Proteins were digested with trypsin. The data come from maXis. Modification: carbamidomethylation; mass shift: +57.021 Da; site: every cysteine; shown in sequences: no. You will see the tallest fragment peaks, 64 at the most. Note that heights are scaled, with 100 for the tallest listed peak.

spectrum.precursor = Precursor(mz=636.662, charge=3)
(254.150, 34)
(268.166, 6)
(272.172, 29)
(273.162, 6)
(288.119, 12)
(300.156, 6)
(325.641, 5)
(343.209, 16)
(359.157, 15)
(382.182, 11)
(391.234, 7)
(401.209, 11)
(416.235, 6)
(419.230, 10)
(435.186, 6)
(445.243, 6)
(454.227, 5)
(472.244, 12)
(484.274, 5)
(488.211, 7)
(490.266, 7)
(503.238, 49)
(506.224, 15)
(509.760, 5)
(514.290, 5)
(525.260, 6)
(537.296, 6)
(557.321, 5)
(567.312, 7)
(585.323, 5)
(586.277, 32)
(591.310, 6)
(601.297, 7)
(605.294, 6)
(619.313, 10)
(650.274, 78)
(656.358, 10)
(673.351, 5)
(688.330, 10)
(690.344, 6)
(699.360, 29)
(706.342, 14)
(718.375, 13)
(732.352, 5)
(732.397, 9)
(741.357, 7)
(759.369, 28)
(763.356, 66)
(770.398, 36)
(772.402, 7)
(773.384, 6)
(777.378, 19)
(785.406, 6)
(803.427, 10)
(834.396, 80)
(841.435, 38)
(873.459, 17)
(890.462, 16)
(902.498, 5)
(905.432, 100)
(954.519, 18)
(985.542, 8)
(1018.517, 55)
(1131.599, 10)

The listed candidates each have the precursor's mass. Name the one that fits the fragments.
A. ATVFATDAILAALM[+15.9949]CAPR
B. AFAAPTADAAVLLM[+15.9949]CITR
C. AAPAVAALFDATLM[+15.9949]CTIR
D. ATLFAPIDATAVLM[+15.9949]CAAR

A, peptide ATVFATDAILAALM[+15.9949]CAPR. Matches (b and y ions) = 18 for A, 0 for B, 0 for C and 1 for D.

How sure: very strong
Interpreted peaks:
254.150	b3-H2O
272.172	y2
288.119	int(ATD)
300.156	int(DAI)
325.641	y5++
343.209	y3
359.157	int(ATDA)
382.182	y6++
391.234	a4
419.230	b4
435.186	int(FATD)
490.266	b5
503.238	y4
509.760	y9++
586.277	y5-CH4SO
591.310	b6
650.274	y5
688.330	b7-H2O
699.360	y6-CH4SO
706.342	b7
759.369	b8-H2O
763.356	y6
770.398	y7-CH4SO
777.378	b8
834.396	y7
841.435	y8-CH4SO
890.462	b9
905.432	y8
954.519	y9-CH4SO
985.542	b10-H2O
1018.517	y9
1131.599	y10